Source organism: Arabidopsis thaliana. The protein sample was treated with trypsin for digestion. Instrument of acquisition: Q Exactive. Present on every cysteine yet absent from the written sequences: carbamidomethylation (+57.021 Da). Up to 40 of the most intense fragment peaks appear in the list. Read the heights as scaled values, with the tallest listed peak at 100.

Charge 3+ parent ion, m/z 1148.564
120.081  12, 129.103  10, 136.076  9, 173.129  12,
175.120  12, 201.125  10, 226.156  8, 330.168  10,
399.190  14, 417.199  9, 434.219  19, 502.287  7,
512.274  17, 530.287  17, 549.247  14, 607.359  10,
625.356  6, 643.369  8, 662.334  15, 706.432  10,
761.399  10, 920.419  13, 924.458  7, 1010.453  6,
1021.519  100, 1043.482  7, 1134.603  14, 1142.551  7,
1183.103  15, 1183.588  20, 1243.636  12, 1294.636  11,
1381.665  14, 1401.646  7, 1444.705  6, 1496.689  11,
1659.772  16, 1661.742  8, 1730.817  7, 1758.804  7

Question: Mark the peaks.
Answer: imm. Y 136.076, a2+ 173.129, y1+ 175.120, b2+ 201.125, int. PK 226.156, int. LSE 330.168, b4-H2O+ 399.190, b4+ 417.199, y3+ 434.219, a5+ 502.287, b5-H2O+ 512.274, b5+ 530.287, y4+ 549.247, int. PKPNAV 607.359, b6-H2O+ 625.356, b6+ 643.369, y5+ 662.334, y6+ 761.399, y7+ 924.458, y8+ 1021.519, y9+ 1134.603, precursor-H2O+++ 1142.551, y20++ 1183.103, y10+ 1294.636, y11+ 1381.665, y12+ 1496.689, y13+ 1659.772, y14+ 1758.804

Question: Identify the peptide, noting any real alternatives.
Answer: SLSELISSM[+15.9949]DPKPNAVVYDSCLPYVLDVCR
Confidence: 98%
Close rivals: none found

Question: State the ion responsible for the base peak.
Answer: The ion observed at m/z 1021.519 is y8+. It represents the last 8 residues (PYVLDVCR), charge 1+.